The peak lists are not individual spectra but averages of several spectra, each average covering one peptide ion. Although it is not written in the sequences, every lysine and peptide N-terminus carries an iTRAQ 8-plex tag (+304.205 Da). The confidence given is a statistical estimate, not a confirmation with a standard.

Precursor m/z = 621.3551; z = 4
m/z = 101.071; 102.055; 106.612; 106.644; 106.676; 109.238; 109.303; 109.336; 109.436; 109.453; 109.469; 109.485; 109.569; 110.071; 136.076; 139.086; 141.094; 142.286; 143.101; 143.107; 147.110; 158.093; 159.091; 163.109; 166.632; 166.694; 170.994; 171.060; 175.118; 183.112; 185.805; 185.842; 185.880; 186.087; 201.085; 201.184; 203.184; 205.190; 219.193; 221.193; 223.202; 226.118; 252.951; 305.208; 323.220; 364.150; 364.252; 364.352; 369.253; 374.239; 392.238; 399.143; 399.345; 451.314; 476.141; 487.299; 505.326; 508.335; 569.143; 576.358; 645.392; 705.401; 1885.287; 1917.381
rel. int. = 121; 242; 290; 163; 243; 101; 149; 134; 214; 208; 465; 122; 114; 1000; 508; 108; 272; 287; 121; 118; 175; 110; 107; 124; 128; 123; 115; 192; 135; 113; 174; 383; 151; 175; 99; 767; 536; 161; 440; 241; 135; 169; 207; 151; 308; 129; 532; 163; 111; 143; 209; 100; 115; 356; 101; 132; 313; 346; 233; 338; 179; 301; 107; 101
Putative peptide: SLAEVNAGGIATAIQHHGK (90%)
Mods: only the fixed ones; Calculated mass: 2481.3913 Da; Share of listed intensity explained: 26%
Interpreted peaks: y1 at 451.314 | y2 at 508.335 | y3 at 645.392 | b1 at 392.238 | b2 at 505.326 | b3 at 576.358 | b4 at 705.401 | internal AGG at 186.087 | immonium Q at 101.071 | immonium E at 102.055 | immonium H at 110.071 | tag ion at 305.208

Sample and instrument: Origin (species): Arabidopsis thaliana. Ion dissociation was performed by HCD.